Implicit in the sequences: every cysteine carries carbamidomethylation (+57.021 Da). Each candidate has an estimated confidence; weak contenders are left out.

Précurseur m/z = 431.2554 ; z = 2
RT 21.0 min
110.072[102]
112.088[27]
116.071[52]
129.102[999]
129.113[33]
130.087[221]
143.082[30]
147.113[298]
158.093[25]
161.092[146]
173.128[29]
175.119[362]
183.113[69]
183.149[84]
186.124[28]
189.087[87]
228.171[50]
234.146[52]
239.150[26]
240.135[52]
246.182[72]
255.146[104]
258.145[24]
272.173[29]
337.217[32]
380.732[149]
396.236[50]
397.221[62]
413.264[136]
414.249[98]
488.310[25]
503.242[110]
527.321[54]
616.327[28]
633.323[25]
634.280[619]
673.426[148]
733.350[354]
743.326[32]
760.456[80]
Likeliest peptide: TSGKELVK
Confidence: confident
Runners-up: none close
Formula: C37H68N10O13
Monoisotopic mass: 860.4967 Da
Error: -0.6 ppm
Backbone bonds with an ion: 6 of 7
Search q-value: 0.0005
Neutral mass: 860.496 Da
Fragment assignments:
110.072[102] n/a
112.088[27] n/a
116.071[52] n/a
129.102[999] y_1-H2O
129.113[33] n/a
130.087[221] y_1-NH3
143.082[30] n/a
147.113[298] y_1
158.093[25] n/a
161.092[146] a_2
173.128[29] n/a
175.119[362] n/a
183.113[69] n/a
183.149[84] n/a
186.124[28] n/a
189.087[87] b_2
228.171[50] y_2-H2O
234.146[52] n/a
239.150[26] n/a
240.135[52] n/a
246.182[72] y_2
255.146[104] n/a
258.145[24] n/a
272.173[29] n/a
337.217[32] y_6++
380.732[149] y_7++
396.236[50] n/a
397.221[62] n/a
413.264[136] n/a
414.249[98] n/a
488.310[25] y_4
503.242[110] b_5
527.321[54] n/a
616.327[28] b_6
633.323[25] n/a
634.280[619] n/a
673.426[148] y_6
733.350[354] n/a
743.326[32] n/a
760.456[80] y_7

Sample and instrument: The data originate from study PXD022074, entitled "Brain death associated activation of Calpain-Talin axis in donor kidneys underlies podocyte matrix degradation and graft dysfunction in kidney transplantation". Sampled organism(s): Homo sapiens. Sample conditions: run type: fraction series; material: kidney cortex biopsy, pooled; fraction: gel slice 16. Proteolysis was carried out with trypsin. The peptides were measured on Q Exactive HF.